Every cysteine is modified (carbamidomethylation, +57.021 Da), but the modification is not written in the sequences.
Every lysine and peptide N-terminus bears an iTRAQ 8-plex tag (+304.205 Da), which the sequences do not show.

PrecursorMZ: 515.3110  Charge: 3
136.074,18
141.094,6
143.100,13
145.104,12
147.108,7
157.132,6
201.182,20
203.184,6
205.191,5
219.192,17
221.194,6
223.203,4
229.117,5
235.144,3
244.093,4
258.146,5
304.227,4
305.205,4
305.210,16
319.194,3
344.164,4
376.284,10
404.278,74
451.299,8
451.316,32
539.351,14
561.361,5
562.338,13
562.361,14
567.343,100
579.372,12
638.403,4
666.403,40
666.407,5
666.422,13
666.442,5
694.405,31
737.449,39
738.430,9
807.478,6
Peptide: VYVAIDQK
Confidence in the match: firm, 99%
Molecular formula: C57[13C]14H118N16[15N]2O19
Calculated monoisotopic mass: 1542.9231 Da
Cleavages seen: 7 of 7
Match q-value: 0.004
Measured neutral mass: 1542.911 Da
Residues the ladder does not order: none
Peaks accounted for: 136.074 is imm Y, 229.117 is int. ID, 244.093 is int. DQ, 305.210 is whole tag, 376.284 is a1, 404.278 is b1, 451.316 is y1, 539.351 is a2, 561.361 is y2-H2O, 562.338 is y2-NH3, 567.343 is b2, 579.372 is y2, 638.403 is a3, 666.407 is b3, 694.405 is y3, 737.449 is b4, 807.478 is y4

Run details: Organism: Arachis hypogaea. Peptides were produced with trypsin as the protease. Mass spectrometer used: TripleTOF 5600.